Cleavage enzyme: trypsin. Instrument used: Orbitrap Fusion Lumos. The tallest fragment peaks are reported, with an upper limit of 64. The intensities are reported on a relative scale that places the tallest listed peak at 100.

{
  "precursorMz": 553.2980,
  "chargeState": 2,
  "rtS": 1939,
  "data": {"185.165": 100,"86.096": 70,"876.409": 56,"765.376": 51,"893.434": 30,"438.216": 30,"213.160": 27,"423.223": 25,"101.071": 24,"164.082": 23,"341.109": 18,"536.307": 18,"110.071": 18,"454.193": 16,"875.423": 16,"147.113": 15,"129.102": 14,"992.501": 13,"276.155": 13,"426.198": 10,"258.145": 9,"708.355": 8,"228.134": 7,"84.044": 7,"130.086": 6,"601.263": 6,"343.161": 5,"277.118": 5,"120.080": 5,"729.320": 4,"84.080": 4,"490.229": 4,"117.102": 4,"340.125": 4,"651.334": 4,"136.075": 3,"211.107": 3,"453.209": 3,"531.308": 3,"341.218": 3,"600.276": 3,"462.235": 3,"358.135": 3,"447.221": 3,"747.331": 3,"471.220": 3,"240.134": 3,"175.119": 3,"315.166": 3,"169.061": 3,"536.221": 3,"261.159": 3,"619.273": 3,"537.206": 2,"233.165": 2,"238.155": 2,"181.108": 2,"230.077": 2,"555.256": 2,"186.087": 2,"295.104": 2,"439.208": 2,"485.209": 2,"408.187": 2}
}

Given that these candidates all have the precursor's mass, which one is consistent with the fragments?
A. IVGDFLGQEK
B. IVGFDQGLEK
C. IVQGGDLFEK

Chosen: C (IVQGGDLFEK).

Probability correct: 99%
Interpreted peaks:
  147.113 y1 +K
  276.155 y2 +E
  423.223 y3 +F
  536.307 y4 +L
  651.334 y5 +D
  708.355 y6 +G
  765.376 y7 +G
  893.434 y8 +Q
  447.221 y8^2
  992.501 y9 +V
  213.160 b2 +IV
  341.218 b3 +Q
  129.102 y1-H2O
  130.086 y1-NH3
  258.145 y2-H2O
  875.423 y8-H2O
  876.409 y8-NH3
  438.216 y8-H2O^2
  185.165 a2
  186.087 int QG
  228.134 int VQ
  230.077 int GGD
  233.165 int LF-CO
  261.159 int LF
  277.118 int FE
  343.161 int GGDL
  358.135 int QGGD
  84.044 immonium E-H2O
  84.080 immonium K-NH3
  86.096 immonium L/I
  101.071 immonium Q
  120.080 immonium F